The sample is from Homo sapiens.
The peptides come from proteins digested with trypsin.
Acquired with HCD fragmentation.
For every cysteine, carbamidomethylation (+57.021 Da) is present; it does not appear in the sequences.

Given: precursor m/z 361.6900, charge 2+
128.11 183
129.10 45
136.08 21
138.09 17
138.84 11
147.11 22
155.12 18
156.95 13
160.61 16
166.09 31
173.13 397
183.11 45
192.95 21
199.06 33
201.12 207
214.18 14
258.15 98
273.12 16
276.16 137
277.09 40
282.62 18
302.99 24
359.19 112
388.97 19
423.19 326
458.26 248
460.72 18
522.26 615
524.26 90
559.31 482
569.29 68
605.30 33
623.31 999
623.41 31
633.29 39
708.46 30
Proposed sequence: VTVM(ox)EK
Confidence: 90%
Formula: C30H55N7O11S
Monoisotopic mass: 721.3680 Da
Error: -3.6 ppm
Cleavages seen: 5 of 5
Source protein: Cytoplasmic protein NCK2 (NCK2, O43639)
Organism: Homo sapiens
Precursor neutral mass: 721.365 Da
Stretches of unproven order: none
Fragment annotation:
y1 147.11
y2 276.16
y3 423.19
y4 522.26
y5 623.31
b2 201.12
y1-H2O 129.10
y2-H2O 258.15
y3-CH4SO 359.19
y4-CH4SO 458.26
y5-CH4SO 559.31
y5-H2O 605.30
b2-H2O 183.11
a2 173.13
internal-M(ox)E 277.09